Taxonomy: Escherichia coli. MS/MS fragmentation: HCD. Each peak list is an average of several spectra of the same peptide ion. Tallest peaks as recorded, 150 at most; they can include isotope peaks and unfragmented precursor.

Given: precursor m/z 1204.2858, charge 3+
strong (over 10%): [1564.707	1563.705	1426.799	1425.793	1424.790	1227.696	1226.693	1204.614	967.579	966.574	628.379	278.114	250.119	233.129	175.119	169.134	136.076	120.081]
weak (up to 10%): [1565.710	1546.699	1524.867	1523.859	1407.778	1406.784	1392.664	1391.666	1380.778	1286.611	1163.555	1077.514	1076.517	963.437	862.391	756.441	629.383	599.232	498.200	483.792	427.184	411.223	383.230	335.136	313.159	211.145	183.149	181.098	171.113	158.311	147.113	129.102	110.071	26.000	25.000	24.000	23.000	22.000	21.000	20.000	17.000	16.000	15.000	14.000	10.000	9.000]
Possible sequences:
- NYGYIN[+0.9840]HTLSLDGDPVDVLVPTPYPLQPGSVIR: strong
Elemental formula: C165H252N40O51
Theoretical neutral mass: 3609.8355 Da
Share of listed intensity explained: 66%
Cleavages seen: 10 of 32
Order not shown by the fragments: N1-Y2, I5-L19, P21-T22, P23-Y24, P25-L26, P28-I32
Assigned peaks: y1 +R (175.119), y6 (628.379), y7 +Q (756.441), y9 +PL (966.574), y9(2+) (483.792), y11 +PY (1226.693), y13 +PT (1424.790), y14 +V (1523.859), b2 +NY (278.114), b3 +G (335.136), b4 +Y (498.200), y13-H2O (1406.784), a2 (250.119), int PL-CO (183.149), int PL (211.145), int PVDV (411.223), int DPVD (427.184), immonium H (110.071), immonium Y (136.076), y6+i (629.383), y9+i (967.579), y11+i (1227.696), y13-H2O+i (1407.778), y13+i (1425.793), y13+2i (1426.799), y14+i (1524.867)